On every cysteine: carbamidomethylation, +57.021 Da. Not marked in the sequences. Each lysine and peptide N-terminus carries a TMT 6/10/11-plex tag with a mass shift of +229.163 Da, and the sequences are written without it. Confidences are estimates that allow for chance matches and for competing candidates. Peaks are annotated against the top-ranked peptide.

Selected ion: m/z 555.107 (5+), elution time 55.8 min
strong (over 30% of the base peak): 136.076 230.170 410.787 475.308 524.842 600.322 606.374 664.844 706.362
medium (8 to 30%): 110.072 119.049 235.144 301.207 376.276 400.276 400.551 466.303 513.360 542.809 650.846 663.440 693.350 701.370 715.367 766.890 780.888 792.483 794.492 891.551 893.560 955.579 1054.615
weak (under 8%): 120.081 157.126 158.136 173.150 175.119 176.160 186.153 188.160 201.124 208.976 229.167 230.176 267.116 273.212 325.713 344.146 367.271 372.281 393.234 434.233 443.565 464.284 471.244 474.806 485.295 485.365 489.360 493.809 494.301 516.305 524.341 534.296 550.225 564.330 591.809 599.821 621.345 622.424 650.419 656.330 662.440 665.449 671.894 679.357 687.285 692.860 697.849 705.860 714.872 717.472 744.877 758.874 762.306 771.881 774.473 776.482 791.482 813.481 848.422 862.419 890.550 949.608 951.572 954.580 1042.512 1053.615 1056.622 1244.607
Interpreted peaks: 136.08 = Y immonium, 475.31 = y4(2+), 524.84 = y5(2+), 600.32 = b8(2+), 230.17 = cleaved tag, 606.37 = y6(2+), 664.84 = b9(2+), 410.79 = y3(2+), 706.36 = b10-H2O(2+), 400.28 = b2, 513.36 = b3, 715.37 = b10(2+), 110.07 = H immonium, 376.28 = y1, 301.21 = b1, 780.89 = b11(2+), 400.55 = b8(3+), 466.30 = y4-H2O(2+), 542.81 = b7(2+), 367.27 = y2(2+), 591.81 = b8-NH3(2+), 650.42 = b4, 325.71 = b4(2+), 273.21 = a1, 550.23 = int. YRDD, 671.89 = y7(2+), 372.28 = a2, 485.30 = b6(2+), 951.57 = b6-H2O, 771.88 = b11-H2O(2+), 485.37 = a3, 949.61 = y4, 443.57 = b9(3+), 534.30 = b7-NH3(2+), 862.42 = b12(2+), 813.48 = b5, 656.33 = b9-NH3(2+), 622.42 = a4
Peptide: AVIHYRDDETMYVESKK (prob. 0.99)
PTMs: only the fixed ones
Theoretical neutral mass: 2770.4932 Da
Matched intensity: 69%
Organism: Homo sapiens
Neutral mass: 2770.499 Da
Order not fixed by the main ion series: none

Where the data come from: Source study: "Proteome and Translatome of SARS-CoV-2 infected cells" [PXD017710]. Sample source (organism): Homo sapiens. Protein digestion was performed with trypsin. Fragmentation was carried out by HCD, with Q Exactive HF as the instrument.